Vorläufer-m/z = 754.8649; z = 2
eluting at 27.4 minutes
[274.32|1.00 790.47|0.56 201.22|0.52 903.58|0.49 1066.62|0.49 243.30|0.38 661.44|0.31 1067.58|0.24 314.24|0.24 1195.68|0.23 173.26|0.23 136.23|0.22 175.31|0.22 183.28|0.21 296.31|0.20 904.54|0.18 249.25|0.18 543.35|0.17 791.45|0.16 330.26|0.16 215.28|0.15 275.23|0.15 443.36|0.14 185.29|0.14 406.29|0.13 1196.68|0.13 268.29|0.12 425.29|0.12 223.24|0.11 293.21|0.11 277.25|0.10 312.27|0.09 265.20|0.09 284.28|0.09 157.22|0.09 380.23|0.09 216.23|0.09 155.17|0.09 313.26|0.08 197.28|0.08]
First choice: EALEYIESNADVR - near certain, 99%
Elemental formula: C64H101N17O25; Monoisotopic mass: 1507.7155 Da; Matched intensity: 70%; Backbone bonds with an ion: 8 of 12; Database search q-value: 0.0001; Measured neutral mass: 1507.715 Da; Residues the ladder does not order: E1-A2, S8-D11
Assignments:
- 175.31: y1 +R
- 274.32: y2 +V
- 661.44: y6
- 790.47: y7 +E
- 903.58: y8 +I
- 1066.62: y9 +Y
- 1195.68: y10 +E
- 201.22: b2 +EA
- 314.24: b3 +L
- 443.36: b4 +E
- 157.22: y1-H2O
- 183.28: b2-H2O
- 296.31: b3-H2O
- 425.29: b4-H2O
- 173.26: a2
- 136.23: Imm-Y
- 791.45: y7 13C
- 904.54: y8 13C
- 1067.58: y9 13C
- 1196.68: y10 13C

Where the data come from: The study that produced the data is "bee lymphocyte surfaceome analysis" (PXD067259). The biological source of the sample is Apis mellifera. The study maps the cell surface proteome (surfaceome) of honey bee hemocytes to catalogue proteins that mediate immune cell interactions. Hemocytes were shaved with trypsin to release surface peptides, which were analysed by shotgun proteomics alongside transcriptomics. The sample: material: hemocytes; extract: cell-surface tryptic shaving peptides. Enzyme: trypsin. Instrument used: Orbitrap Exploris 240. Fragmentation used: HCD. Fragments were measured at unit resolution, so match them within 0.5 m/z.